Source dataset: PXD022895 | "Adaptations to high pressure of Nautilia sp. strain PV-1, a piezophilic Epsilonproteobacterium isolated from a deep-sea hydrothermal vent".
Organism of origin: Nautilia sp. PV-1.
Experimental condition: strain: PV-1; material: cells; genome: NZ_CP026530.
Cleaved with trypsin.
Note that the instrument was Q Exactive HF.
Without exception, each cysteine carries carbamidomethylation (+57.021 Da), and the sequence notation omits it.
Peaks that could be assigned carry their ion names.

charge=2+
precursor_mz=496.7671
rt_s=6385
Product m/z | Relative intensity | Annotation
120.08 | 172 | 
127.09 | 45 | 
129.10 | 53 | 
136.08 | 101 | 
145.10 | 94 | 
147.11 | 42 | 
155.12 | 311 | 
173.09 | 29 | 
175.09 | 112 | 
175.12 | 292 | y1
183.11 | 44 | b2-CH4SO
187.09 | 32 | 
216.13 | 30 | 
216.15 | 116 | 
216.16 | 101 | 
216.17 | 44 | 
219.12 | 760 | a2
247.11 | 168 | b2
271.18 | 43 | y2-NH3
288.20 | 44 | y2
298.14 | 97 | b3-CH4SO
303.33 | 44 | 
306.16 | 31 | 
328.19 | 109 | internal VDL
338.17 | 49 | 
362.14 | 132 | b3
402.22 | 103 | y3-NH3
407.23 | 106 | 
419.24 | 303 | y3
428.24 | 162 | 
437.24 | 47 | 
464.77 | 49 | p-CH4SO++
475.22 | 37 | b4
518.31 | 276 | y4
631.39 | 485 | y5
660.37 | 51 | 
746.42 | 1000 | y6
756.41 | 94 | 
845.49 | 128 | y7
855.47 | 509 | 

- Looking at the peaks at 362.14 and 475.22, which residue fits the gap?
  A difference of 113.08 is observed; it matches leucine or isoleucine (L/I), residue mass 113.08.

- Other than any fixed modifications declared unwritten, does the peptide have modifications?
  Yep: oxidation on M1.

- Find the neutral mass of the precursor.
  It is 991.520 Da, since (m/z − 1.00728) × 2 gives that value.

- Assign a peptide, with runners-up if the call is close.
  M[Oxidation]VDLVMIR (prob. 99%)

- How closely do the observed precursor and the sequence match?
  By calculation the m/z is 496.7670, which means an error of +0.2 ppm.

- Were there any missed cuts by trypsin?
  It has none.

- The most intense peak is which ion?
  The peak at m/z 746.42 is y6: the last 6 residues (DLVMIR), charge 1+.